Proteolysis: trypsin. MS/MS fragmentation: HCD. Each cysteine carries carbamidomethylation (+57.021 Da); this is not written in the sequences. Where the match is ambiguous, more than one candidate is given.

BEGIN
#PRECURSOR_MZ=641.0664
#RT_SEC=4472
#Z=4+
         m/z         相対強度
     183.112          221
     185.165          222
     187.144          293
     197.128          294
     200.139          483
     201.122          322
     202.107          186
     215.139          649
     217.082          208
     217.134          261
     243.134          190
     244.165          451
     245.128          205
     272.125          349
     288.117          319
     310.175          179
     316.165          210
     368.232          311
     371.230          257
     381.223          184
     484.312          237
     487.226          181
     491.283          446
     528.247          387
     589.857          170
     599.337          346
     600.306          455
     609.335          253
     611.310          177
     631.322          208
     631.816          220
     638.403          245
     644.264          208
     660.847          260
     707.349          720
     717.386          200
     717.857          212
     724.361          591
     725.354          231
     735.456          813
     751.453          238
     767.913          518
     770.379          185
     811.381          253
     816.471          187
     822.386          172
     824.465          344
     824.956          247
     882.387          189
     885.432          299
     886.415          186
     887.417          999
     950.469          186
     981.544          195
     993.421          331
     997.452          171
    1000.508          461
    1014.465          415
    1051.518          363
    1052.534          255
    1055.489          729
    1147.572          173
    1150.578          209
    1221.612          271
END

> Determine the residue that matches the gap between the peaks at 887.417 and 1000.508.
For a gap of 113.091, the match is leucine or isoleucine (L/I), with residue mass 113.084.

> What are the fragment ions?
244.165 y2 +PK, 381.223 y3 +H, 609.335 y5 +EV, 724.361 y6 +D, 887.417 y7 +Y, 1000.508 y8 +L, 1147.572 y9 +F, 717.857 y12 2+ +TAD, 371.230 b3 +KIE, 484.312 b4 +I, 599.337 b5 +D, 885.432 b8 +NGD, 1014.465 b9 +E, 997.452 b9-NH3, 288.117 TAD internal

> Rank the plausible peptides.
KIEIDNGDELTADFLYDEVHPK [confident]

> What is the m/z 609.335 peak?
What appears at m/z 609.335 is y5, namely the last 5 residues (EVHPK), charge 1+.